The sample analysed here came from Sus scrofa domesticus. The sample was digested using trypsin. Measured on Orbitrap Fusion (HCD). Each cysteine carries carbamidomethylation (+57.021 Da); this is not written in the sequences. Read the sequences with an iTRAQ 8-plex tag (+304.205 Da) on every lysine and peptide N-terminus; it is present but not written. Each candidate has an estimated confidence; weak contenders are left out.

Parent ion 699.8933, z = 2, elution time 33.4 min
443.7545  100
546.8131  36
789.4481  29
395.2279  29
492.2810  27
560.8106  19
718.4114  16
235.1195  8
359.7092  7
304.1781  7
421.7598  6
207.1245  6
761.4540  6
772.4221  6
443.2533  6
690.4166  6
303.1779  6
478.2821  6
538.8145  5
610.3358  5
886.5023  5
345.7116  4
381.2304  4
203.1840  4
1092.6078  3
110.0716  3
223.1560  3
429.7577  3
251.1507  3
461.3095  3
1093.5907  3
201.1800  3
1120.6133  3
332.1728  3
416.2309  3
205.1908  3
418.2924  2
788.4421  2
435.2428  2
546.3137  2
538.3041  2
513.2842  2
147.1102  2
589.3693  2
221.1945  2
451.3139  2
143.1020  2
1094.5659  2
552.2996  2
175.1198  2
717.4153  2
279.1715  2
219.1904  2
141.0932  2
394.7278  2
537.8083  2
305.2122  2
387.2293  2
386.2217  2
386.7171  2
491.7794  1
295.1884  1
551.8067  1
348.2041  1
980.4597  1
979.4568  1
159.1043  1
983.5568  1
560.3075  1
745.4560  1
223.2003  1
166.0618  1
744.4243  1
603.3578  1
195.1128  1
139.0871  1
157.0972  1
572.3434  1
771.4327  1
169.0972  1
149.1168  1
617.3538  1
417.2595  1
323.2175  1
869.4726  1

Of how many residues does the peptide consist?
Number of residues: 9.

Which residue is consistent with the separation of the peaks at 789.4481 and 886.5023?
The interval measures 97.0542 and matches proline (P), residue mass 97.0528.

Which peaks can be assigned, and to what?
y2 (279.17); y3 (416.23); y4 (513.28); y5 (610.34); b1 (461.31); b2 (589.37); b3 (718.41); b4 (789.45); b4^2 (395.23); b5 (886.50); b5^2 (443.75); b6 (983.56); b6^2 (492.28); b7 (1120.61); b7^2 (560.81); b8^2 (617.35); b2-17 (572.34); b4-18 (771.43); b4-17 (772.42); b4-18^2 (386.22); b4-17^2 (386.72); b5-17 (869.47); b5-17^2 (435.24); b7-18^2 (551.81); b7-17^2 (552.30); a3 (690.42); a4 (761.45); internal AP (169.10); internal PP (195.11); internal PH-28 (207.12); internal HI-28 (223.16); internal PH (235.12); internal HI (251.15); internal PPH (332.17); internal PHI (348.20); immonium H (110.07); cleaved tag (305.21)

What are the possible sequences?
RQEAPPHIF (0.99)

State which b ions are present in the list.
b1, b2, b3, b4, b5, b6, b7 and b8.

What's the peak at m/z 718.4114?
The ion at m/z 718.4114 is b3, corresponding to the first 3 residues (RQE), charge 1+.

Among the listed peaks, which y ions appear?
y2, y3, y4 and y5.

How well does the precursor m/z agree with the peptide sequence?
The calculated m/z equals 699.8934; accordingly, the error equals -0.1 ppm.